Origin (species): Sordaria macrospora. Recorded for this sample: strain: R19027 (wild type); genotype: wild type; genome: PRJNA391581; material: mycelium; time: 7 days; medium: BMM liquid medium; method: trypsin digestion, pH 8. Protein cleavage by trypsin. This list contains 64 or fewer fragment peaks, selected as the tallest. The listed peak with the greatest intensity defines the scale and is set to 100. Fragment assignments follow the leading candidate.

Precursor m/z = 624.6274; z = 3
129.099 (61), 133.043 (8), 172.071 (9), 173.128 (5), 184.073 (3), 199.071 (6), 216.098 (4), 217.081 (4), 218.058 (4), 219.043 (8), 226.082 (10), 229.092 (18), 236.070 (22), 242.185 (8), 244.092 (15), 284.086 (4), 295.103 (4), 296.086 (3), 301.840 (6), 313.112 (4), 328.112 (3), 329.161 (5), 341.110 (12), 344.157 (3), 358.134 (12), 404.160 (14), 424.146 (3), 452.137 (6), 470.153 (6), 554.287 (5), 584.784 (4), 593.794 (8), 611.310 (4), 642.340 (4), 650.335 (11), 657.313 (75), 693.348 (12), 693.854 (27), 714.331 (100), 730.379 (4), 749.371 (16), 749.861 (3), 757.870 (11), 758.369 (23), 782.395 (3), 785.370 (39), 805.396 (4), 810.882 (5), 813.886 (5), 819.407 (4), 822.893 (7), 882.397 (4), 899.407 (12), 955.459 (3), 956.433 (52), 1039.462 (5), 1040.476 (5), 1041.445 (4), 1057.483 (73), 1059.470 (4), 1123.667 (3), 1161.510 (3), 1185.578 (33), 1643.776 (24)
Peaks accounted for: 133.04 is immonium C(cam); 172.07 is int GN; 199.07 is int ES-H2O; 216.10 is int NE-CO; 217.08 is int ES; 218.06 is y2-H2O; 226.08 is int NE-H2O; 229.09 is b3; 236.07 is y2; 242.19 is int LK; 244.09 is int NE; 329.16 is y6^2; 341.11 is b4-NH3; 344.16 is int TGNA; 358.13 is b4; 404.16 is y4; 470.15 is b5-NH3; 584.78 is y12-NH3^2; 657.31 is y6; 693.35 is y14^2; 714.33 is y7; 757.87 is y15^2; 785.37 is y8; 813.89 is y16-NH3^2; 882.40 is y9-NH3; 899.41 is y9; 956.43 is y10; 1039.46 is y11-H2O; 1057.48 is y11; 1185.58 is y12; 1643.78 is y16
Candidate peptides:
1) GGNEESLKTGNAGPRPAC[Carbamidomethyl]G	99%
Elemental formula: C74H122N26O29S; Error: +0.6 ppm; Cleavages seen: 12 of 18; From protein: Superoxide dismutase [Cu-Zn] (SMACR_05035, A0A8S9A5J0); Protein positions: 130-148; Precursor neutral mass: 1870.860 Da; Specificity: one end was not made by the enzyme; Order taken from the database: G1-N3, S6-L7, P14-R15, P16-A17, C18-G19